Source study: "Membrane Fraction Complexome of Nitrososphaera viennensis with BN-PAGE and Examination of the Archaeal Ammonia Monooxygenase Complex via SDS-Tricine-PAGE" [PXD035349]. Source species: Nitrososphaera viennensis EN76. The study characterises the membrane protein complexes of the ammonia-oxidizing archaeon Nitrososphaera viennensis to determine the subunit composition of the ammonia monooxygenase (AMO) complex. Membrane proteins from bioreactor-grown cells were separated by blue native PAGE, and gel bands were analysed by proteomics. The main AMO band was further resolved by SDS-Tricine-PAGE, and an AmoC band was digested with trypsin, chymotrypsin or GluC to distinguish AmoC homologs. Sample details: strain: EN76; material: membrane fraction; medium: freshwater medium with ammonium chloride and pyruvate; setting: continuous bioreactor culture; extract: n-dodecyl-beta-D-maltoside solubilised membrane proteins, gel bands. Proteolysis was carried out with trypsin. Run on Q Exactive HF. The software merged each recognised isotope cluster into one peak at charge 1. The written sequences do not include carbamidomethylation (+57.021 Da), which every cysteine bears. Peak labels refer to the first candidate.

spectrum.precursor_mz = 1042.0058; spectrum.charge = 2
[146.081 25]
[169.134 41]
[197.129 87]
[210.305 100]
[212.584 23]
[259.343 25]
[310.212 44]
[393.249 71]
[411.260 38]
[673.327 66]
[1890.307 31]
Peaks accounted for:
673.327	y6
197.129	b2
310.212	b3
411.260	b4
393.249	b4-H2O
169.134	a2
Proposed peptide: (+26)-VAITVNDNDLNTNPQGTDR
Chance of being right: 40%
Lower-ranked matches: something unlisted [60%]
Precursor neutral mass: 2081.997 Da